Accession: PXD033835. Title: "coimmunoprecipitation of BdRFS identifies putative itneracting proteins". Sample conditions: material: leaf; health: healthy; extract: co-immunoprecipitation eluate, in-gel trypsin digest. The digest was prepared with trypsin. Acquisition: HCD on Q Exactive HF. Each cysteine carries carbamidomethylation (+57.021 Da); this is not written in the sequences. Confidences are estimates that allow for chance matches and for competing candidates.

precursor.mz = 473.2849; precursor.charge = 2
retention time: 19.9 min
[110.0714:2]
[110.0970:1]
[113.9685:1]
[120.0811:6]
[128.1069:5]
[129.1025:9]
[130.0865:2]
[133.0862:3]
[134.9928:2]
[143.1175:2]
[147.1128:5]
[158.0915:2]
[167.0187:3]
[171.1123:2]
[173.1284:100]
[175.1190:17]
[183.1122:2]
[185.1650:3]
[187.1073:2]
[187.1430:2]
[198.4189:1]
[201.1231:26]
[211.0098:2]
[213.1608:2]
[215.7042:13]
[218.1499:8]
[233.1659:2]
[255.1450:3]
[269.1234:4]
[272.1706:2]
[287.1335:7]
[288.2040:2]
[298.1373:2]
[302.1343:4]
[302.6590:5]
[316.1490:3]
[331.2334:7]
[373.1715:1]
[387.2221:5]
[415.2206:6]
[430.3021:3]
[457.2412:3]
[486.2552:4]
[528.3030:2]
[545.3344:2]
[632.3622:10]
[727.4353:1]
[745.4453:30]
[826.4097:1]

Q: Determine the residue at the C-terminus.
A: Lysine (K).

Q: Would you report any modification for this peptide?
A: No, nothing to report.

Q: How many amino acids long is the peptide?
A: The peptide has 9 residues.

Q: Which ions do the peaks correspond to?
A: 129.10 (y1-H2O), 130.09 (y1-NH3), 147.11 (y1), 173.13 (a2), 183.11 (b2-H2O), 185.17 (int. VL-CO), 201.12 (b2), 213.16 (int. VL), 218.15 (y2), 298.14 (int. LSD-H2O), 302.13 (int. SDV), 316.15 (int. LSD), 331.23 (y3), 415.22 (int. VLSD), 430.30 (y4), 528.30 (y5-NH3), 545.33 (y5), 632.36 (y6), 727.44 (y7-H2O), 745.45 (y7)

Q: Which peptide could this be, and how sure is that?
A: TVLSDVLAK (99%)

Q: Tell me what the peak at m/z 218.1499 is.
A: m/z 218.1499 is y2: the last 2 residues (AK), charge 1+.

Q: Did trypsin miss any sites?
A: Zero.

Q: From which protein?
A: Oxygen-evolving enhancer protein 3, chloroplastic (BRADI_1g25430v3, A0A2K2DL07), residues 260 to 268.

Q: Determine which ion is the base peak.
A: m/z 173.1284 is identified as a2, representing the first 2 residues (TV), charge 1+, minus CO.